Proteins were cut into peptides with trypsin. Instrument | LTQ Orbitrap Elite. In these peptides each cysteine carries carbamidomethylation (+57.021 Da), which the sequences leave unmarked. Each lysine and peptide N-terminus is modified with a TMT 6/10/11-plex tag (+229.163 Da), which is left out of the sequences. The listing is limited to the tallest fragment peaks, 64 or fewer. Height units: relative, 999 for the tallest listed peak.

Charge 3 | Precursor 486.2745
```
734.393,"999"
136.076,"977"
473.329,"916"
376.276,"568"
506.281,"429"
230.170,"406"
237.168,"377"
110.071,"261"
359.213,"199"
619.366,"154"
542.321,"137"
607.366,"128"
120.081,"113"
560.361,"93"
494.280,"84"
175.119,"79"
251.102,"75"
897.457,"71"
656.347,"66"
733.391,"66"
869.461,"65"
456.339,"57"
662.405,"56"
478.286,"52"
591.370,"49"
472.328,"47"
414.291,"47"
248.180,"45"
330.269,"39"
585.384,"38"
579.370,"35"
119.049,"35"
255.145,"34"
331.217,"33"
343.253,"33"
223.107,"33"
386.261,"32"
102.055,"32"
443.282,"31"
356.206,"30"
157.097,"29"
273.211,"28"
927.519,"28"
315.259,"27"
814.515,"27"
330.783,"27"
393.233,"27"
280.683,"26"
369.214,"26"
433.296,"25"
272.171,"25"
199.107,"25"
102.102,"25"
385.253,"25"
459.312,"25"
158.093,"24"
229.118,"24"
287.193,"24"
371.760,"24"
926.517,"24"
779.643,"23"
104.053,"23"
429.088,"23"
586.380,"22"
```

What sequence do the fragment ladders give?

The precursor is at m/z 486.2745, its charge is 3+, and its neutral mass is 1455.802 Da.

y ions in order from the C-terminus, measured from water plus a proton (19.018):
y1 376.276: +357.258 = K(+229.16)
y2 473.329: +97.053 = P
y3 560.361: +87.032 = S
Gap between the last y ion and the whole peptide (MH+): 896.45 = a stretch of undetermined residues

For the b series, read from the N-terminus and start from a proton (1.007):
b1 359.213: +358.206 = E with the terminal +229.16
b2 506.281: +147.068 = F
b3 619.366: +113.085 = L/I
b4 734.393: +115.027 = D
b5 897.457: +163.064 = Y
Last b ion to MH+ minus water: 541.34 = a stretch of undetermined residues

The peptide that matches is EFIDYSPK, with a calculated mass of 1455.802 Da. The mass differences alone cannot distinguish L from I.

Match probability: 99%
Marked peaks:
ion	m/z
immonium E	102.055
immonium F	120.081
immonium Y	136.076
internal YS-CO	223.107
internal ID	229.118
intact tag	230.170
y2++	237.168
internal YS	251.102
y3-NH3++	272.171
y3++	280.683
a1+	331.217
b1+	359.213
y1+	376.276
y2+	473.329
a2+	478.286
b2+	506.281
y3+	560.361
a3+	591.370
b3+	619.366
b4+	734.393
a5+	869.461
b5+	897.457